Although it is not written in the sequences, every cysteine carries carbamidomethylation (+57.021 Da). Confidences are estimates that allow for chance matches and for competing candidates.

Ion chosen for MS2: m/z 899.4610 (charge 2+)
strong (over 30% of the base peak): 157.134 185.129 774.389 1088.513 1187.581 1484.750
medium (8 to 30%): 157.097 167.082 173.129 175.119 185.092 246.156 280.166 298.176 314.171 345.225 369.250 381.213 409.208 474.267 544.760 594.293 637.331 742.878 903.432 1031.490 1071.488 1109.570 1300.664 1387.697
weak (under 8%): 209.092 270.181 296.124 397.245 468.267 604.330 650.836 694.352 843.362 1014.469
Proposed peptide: ALEPSIVGQEHYEVAR
Assignment confidence: 99%
Other possibilities: nothing close
Modifications: none
Formula: C79H124N22O26
Calculated monoisotopic mass: 1796.9057 Da
Precursor error: +1.0 ppm
Intensity explained: 89%
Bond coverage: 14 of 15
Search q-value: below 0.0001
From protein: ATP synthase subunit beta (atpD, P63679)
Species: Staphylococcus aureus
Interpreted peaks:
* 157.097 = internal-VG
* 157.134 = a2
* 167.082 = internal-PS-H2O
* 175.119 = y1
* 185.092 = internal-PS
* 185.129 = b2
* 246.156 = y2
* 270.181 = internal-IVG
* 280.166 = internal-PSI-H2O
* 298.176 = internal-PSI
* 314.171 = b3
* 345.225 = y3
* 397.245 = internal-PSIV
* 474.267 = y4
* 544.760 = y9++
* 594.293 = y10++
* 637.331 = y5
* 650.836 = y11++
* 694.352 = y12++
* 742.878 = y13++
* 774.389 = y6
* 903.432 = y7
* 1014.469 = y8-NH3
* 1031.490 = y8
* 1071.488 = y9-NH3
* 1088.513 = y9
* 1187.581 = y10
* 1300.664 = y11
* 1387.697 = y12
* 1484.750 = y13

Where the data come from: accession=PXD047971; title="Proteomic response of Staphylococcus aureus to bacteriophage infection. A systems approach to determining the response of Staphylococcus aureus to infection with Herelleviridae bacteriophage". The sample is from Staphylococcus aureus. Recorded for this sample: strain: SA191REV (sequence type 239); material: cells; medium: LB. Enzymatic digestion was performed using trypsin. Measured on Q Exactive HF.